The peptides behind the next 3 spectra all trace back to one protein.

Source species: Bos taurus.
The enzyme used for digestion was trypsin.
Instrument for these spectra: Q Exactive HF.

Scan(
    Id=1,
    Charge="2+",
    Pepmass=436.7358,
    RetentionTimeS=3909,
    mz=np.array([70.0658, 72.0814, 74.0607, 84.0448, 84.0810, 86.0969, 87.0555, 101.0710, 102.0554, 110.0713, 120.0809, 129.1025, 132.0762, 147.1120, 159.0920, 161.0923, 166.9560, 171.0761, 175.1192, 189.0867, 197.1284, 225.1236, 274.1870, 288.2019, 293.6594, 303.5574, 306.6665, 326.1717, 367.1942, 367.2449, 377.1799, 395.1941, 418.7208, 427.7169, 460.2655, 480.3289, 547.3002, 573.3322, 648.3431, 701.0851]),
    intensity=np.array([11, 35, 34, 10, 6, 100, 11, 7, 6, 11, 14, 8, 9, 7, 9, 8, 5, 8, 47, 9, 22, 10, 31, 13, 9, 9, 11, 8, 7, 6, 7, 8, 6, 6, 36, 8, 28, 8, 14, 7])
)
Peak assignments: y1 = 175.1192, y2 = 274.1870, y3 = 460.2655, y4 = 547.3002, y5 = 648.3431, b2 = 225.1236, b3 = 326.1717, b4-H2O = 395.1941, a1 = 84.0448, a2 = 197.1284, internal TS-CO = 161.0923, internal TS-H2O = 171.0761, internal TS = 189.0867, immonium V = 72.0814, immonium T = 74.0607, immonium L/I = 86.0969, immonium Q = 101.0710, immonium W = 159.0920
Interpretation: [-17.0265]-QLTSWVR - 0.99

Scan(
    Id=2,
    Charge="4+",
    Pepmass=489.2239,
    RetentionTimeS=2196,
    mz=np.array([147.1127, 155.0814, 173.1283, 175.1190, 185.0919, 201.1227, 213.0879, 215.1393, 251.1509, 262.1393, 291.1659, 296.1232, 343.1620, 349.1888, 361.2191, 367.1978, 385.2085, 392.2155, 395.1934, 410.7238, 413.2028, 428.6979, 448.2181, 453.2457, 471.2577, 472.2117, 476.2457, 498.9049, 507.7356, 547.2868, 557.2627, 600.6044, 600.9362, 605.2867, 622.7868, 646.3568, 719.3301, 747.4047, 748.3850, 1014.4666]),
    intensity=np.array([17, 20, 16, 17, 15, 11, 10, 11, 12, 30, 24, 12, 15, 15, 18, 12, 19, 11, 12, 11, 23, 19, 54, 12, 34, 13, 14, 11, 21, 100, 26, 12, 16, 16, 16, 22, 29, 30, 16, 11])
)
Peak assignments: y1 = 175.1190, y3 = 361.2191, y4 = 476.2457, y5 = 605.2867, y6 = 719.3301, y7++ = 428.6979, y8++ = 472.2117, y9 = 1014.4666, y9++ = 507.7356, y10++ = 557.2627, y11++ = 622.7868, y13+++ = 498.9049, y15+++ = 600.6044, b2 = 155.0814, y15+++ iso1 = 600.9362
Interpretation: GPMC[+71.0371]HLMVASHNEDSVR - 0.99
Probably mixed in: ETTVVWDK, 2+, precursor 489.25. Ions: y1 = 147.1127, y2 = 262.1393, y3 = 448.2181, y4 = 547.2868, y5 = 646.3568, y6 = 747.4047

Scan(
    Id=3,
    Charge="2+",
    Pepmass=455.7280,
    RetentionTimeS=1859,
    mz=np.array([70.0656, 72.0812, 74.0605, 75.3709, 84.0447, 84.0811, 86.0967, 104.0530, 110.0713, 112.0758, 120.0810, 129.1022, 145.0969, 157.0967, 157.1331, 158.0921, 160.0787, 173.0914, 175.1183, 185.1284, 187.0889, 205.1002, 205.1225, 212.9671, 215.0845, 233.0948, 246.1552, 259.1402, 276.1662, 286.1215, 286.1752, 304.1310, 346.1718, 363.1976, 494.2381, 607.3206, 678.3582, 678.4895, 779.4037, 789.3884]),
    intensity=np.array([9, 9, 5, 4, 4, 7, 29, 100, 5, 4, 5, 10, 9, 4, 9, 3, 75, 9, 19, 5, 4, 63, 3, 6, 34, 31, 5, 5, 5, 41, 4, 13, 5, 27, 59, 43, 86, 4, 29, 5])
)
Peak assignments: y1 = 175.1183, y2 = 276.1662, y3 = 363.1976, y4 = 494.2381, y5 = 607.3206, y6 = 678.3582, y7 = 779.4037, b2 = 233.0948, b3 = 304.1310, y1-NH3 = 158.0921, y2-NH3 = 259.1402, y3-NH3 = 346.1718, b2-H2O = 215.0845, b3-H2O = 286.1215, a2 = 205.1002, internal TA-CO = 145.0969, internal AL-CO = 157.1331, internal TA = 173.0914, internal AL = 185.1284, internal TAL = 286.1752, immonium T = 74.0605, immonium L/I = 86.0967, immonium M = 104.0530
Interpretation: MTALMSTR - 0.99

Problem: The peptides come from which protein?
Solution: Hydroxyproline dehydrogenase (PRODH2, A6QQ74).

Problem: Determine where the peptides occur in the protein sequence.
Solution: MTALMSTR (161-168), QLTSWVR (172-178), GPMCHLMVASHNEDSVR (350-366).

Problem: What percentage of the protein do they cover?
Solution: 7% of the protein: 32 of 461 residues.